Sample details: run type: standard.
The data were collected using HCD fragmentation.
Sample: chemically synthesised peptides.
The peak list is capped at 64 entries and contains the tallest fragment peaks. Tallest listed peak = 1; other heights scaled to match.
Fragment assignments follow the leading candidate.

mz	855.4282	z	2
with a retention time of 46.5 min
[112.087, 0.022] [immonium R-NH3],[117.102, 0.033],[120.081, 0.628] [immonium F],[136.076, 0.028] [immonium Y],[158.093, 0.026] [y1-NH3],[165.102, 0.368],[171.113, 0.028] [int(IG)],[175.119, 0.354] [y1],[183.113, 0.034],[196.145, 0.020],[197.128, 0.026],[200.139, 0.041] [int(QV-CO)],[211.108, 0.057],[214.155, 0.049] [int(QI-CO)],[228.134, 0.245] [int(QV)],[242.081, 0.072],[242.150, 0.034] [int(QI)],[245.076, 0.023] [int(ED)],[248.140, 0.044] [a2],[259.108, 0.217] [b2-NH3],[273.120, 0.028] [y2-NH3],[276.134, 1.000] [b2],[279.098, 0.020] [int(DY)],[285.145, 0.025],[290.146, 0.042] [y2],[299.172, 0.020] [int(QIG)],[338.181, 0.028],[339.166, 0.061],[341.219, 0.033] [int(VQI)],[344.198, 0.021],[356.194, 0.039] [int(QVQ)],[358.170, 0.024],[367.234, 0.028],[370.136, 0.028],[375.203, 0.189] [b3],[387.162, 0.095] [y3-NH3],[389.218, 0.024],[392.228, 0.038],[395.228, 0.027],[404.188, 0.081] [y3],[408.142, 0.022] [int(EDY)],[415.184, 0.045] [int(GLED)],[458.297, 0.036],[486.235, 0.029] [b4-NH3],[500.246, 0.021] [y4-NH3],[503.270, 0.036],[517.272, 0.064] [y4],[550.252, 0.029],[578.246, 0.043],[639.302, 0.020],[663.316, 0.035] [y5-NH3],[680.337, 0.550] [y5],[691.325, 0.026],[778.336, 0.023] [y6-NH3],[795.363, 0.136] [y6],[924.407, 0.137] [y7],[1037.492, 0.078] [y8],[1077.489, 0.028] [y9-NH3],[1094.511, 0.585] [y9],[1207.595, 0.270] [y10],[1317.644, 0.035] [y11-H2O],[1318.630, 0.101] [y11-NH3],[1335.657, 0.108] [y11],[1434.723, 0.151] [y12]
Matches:
1) FQVQIGLEDYINDR, confident
Mods: none
Precursor error: -0.1 ppm
Share of listed intensity explained: 84%
Backbone bonds with an ion: 12 of 13
Measured neutral mass: 1708.842 Da
Order not shown by the fragments: F1-Q2